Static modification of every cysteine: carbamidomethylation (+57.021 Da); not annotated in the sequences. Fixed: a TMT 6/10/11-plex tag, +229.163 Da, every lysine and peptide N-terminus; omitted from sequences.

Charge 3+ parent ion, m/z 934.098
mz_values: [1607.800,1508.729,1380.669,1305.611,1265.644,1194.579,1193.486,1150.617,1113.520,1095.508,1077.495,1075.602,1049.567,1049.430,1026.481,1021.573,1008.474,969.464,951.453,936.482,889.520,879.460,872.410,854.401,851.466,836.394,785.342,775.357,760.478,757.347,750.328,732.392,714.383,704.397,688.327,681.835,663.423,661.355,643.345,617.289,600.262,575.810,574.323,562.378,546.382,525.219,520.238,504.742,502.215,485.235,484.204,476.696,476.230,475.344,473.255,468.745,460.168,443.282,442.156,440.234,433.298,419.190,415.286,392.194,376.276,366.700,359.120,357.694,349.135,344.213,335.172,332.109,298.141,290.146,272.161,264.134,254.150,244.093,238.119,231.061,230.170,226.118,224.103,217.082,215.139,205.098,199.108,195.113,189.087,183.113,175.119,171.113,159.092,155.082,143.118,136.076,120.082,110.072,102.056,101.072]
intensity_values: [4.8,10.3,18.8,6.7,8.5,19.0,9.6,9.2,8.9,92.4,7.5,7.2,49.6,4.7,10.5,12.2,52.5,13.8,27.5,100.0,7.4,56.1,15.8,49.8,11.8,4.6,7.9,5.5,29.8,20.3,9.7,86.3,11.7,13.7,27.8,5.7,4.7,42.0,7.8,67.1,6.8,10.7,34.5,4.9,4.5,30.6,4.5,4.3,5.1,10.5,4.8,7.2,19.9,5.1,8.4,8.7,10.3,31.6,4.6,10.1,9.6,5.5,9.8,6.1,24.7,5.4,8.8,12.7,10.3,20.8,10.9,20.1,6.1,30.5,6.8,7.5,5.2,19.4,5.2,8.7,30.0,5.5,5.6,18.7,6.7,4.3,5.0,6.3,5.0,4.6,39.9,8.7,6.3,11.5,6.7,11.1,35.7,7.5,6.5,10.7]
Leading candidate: NVMSAFGLTDDQVSGPPS[Phospho]APTEDR
Match probability: 0.95
Close rivals: -
Modifications: phosphorylation on S18
Elemental formula: C112[13C]4H184N30[15N]O45PS
Intensity explained: 78%
Cleavages seen: 21 of 23
From protein: RCG52996, isoform CRA_a (Tfg, Q6AYR1)
Species: Rattus norvegicus
Precursor neutral mass: 2799.272 Da
Residues the ladder does not order: S14-G15, P17-S18
Explained peaks: 101.072 imm Q, 102.056 imm E, 120.082 imm F, 143.118 internal GL-28, 155.082 internal GP, 171.113 internal GL, 175.119 y1, 189.087 internal TD-28, 195.113 internal PP, 199.108 internal PT, 205.098 internal FG, 215.139 internal LT, 217.082 internal TD, 230.170 intact tag, 231.061 internal DD, 244.093 internal DQ, 254.150 internal GLT-18, 272.161 internal GLT, 290.146 y2, 332.109 internal TDD, 344.213 b1, 359.120 internal DDQ, 415.286 a2, 419.190 y3, 443.282 b2, 460.168 internal TDDQ, 476.230 y9-98(2+), 476.696 y8(2+), 504.742 y10-98(2+), 520.238 y4, 525.219 y9(2+), 574.323 b3, 600.262 y5-17, 617.289 y5, 643.345 b4-18, 661.355 b4, 688.327 y6, 704.397 a5, 714.383 b5-18, 732.392 b5, 757.347 y7-98, 851.466 a6, 854.401 y8-98, 879.460 b6, 936.482 b7, 951.453 y9-98, 1008.474 y10-98, 1021.573 a8, 1049.430 y9, 1049.567 b8, 1095.508 y11-98, 1150.617 b9, 1193.486 y11, 1194.579 y12-98, 1265.644 b10, 1380.669 b11, 1508.729 b12, 1607.800 b13

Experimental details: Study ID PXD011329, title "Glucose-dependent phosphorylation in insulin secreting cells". Organism(s): Rattus norvegicus. Recorded for this sample: strain: INS-1E; material: cell lysate; medium: Krebs-Ringer bicarbonate HEPES buffer; extract: TiO2 phosphopeptide-enriched; multiplexed conditions: high glucose 16.7 mM and low glucose 2.5 mM at 5, 30 and 60 min. Cleavage enzyme: trypsin. Instrument: LTQ Orbitrap Elite.